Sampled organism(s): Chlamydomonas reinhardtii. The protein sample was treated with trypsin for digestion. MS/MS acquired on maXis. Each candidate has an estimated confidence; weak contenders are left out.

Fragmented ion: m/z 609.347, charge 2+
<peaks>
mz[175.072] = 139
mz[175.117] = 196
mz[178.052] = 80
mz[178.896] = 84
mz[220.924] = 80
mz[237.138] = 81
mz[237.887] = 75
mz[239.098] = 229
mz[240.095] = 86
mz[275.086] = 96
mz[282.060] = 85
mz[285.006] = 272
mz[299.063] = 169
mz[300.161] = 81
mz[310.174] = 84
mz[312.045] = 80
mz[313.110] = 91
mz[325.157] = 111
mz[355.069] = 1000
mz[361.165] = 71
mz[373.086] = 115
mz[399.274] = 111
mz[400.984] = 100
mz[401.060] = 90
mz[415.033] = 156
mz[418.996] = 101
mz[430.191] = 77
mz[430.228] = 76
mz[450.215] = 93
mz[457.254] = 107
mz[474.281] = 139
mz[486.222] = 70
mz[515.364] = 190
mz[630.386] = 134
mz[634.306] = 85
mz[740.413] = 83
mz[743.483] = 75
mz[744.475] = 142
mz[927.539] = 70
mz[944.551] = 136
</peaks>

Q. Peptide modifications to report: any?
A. Modifications to report: none.

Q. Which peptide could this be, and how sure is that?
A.
  SSVSNIDVLKR: high, 99%

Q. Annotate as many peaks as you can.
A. 175.072 b2, 175.117 y1, 361.165 b4, 399.274 y3-NH3, 430.191 int SNID, 515.364 y4, 630.386 y5, 743.483 y6, 927.539 y8-NH3, 944.551 y8